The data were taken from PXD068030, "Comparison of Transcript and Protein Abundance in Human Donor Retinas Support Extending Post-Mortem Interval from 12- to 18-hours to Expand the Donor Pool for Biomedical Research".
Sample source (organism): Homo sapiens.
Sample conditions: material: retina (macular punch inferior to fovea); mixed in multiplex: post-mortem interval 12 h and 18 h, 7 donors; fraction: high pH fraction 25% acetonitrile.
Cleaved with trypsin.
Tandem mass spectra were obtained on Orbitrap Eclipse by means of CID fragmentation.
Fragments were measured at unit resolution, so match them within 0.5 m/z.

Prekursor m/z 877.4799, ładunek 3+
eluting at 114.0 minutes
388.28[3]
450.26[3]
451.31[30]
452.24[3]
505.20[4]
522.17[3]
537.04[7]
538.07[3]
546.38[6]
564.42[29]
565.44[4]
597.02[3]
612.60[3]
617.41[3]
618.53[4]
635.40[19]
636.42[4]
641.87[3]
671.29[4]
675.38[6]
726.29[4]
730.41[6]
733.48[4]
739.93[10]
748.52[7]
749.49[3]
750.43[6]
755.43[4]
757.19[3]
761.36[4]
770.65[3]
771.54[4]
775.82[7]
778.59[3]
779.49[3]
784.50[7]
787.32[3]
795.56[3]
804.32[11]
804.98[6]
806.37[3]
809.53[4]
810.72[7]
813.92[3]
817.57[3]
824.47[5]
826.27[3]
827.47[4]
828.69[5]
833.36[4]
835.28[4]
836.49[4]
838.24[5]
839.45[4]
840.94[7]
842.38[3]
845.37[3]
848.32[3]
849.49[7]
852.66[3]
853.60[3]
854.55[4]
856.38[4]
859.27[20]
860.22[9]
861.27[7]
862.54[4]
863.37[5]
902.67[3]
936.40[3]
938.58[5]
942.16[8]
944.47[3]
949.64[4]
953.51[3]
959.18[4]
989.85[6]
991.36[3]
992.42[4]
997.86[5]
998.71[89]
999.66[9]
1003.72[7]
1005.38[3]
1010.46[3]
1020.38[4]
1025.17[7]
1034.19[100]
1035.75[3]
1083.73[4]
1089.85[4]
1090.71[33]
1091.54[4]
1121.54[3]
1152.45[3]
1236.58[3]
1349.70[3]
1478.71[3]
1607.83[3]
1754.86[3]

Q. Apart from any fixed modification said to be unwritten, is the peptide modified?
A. Yes, report a TMTpro tag on the N-terminus and a TMTpro tag on K17.

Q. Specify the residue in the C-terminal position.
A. Lysine [K].

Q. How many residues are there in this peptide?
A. 17 residues long.

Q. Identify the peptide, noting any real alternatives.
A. (+304.21)-QMSVIEEDLEEFQLALK(+304.21) (confidence 0.99)

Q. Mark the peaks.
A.
y1	451.31
y1 13C	452.24
y2	564.42
y2 13C	565.44
y3-18	617.41
y3	635.40
y3 13C	636.42
b9^2	675.38
b10^2	739.93
y4	748.52
y4 13C	749.49
b4	750.43
y10^2	755.43
b11^2	804.32
b13^2	942.16
b14^2	998.71
y15^2 or b15^2	1034.19
b16^2	1090.71
b7	1121.54
b8	1236.58
b9	1349.70
b10	1478.71
b11	1607.83
b12	1754.86

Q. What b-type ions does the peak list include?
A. b4, b7, b8, b9, b10, b11, b12, b13, b14 and b16.